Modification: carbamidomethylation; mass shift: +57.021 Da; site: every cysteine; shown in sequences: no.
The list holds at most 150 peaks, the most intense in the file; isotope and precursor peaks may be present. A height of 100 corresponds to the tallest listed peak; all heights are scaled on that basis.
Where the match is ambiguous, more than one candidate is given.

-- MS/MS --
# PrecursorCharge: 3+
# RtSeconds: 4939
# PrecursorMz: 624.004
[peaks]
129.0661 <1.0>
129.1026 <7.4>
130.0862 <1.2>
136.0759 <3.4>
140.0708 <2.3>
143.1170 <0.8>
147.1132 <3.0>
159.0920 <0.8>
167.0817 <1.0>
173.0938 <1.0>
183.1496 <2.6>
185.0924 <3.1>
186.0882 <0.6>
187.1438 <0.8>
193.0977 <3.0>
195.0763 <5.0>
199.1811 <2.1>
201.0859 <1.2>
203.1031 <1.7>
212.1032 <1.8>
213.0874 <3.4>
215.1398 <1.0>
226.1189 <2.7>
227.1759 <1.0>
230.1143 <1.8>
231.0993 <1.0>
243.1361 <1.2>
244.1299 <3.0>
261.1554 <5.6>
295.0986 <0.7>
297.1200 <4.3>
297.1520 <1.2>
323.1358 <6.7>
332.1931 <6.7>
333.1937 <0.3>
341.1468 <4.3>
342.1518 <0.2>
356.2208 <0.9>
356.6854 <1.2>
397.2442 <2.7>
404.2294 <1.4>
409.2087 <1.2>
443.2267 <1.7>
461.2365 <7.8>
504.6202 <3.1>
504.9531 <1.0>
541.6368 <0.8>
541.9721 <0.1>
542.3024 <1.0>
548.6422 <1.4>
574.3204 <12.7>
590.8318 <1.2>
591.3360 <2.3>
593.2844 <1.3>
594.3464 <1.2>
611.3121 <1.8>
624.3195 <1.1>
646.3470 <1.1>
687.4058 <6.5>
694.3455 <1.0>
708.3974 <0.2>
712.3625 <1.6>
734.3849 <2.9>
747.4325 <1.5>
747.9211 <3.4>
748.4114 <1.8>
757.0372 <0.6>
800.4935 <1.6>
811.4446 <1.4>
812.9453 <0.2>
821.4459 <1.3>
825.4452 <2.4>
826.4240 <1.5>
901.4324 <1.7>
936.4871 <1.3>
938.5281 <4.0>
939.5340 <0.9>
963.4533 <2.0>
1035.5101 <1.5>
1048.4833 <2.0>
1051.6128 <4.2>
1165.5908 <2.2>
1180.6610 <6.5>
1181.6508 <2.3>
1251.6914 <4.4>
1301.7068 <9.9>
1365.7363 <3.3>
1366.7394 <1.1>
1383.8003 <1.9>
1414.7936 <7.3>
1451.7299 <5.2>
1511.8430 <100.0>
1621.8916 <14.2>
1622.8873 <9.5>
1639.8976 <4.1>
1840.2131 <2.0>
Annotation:
147.11: y1 +K
261.16: y2 +N
332.19: y3 +A
461.24: y4 +E
574.32: y5 +L
687.41: y6 +L
800.49: y7 +L
1301.71: y11
1414.79: y12 +I
1511.84: y13 +P
504.62: y13³⁺
1639.90: y14 +Q
231.10: b2 +ET
129.10: y1-H2O
130.09: y1-NH3
244.13: y2-NH3
443.23: y4-H2O
1621.89: y14-H2O
811.44: y14-H2O²⁺
213.09: b2-H2O
341.15: b3-H2O
1165.59: b10-H2O
203.10: a2
173.09: int(EA-CO)
186.09: int(AN)
187.14: int(TL-CO)
199.18: int(LL-CO)
201.09: int(EA)
212.10: int(TQ-H2O)
215.14: int(TL)
226.12: int(QP)
227.18: int(LL)
230.11: int(TQ)
243.14: int(LE)
356.22: int(LLE)
611.31: int(PIDRE)
712.36: int(PIDRET)
333.19: y3 13C
342.15: b3-H2O 13C
504.95: y13³⁺ 13C
1622.89: y14-H2O 13C
Proposed sequence: ETQPIDRETLLLEANK
Conf.: 0.99
Chemical formula: C80H136N22O29
Bonds covered: 11 of 15
Neutral mass: 1868.990 Da
Order not shown by the fragments: E1-T2, D6-T9

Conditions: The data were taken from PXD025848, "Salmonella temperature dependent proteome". The analysed material came from Salmonella enterica subsp. enterica serovar Typhimurium str. 14028S. Experimental condition: strain: 14028s (NCTC 12023); genotype: wild type; material: whole cell lysate; treatment: growth temperature 20 °C; medium: LB medium. Digested with trypsin. MS/MS acquired on Q Exactive.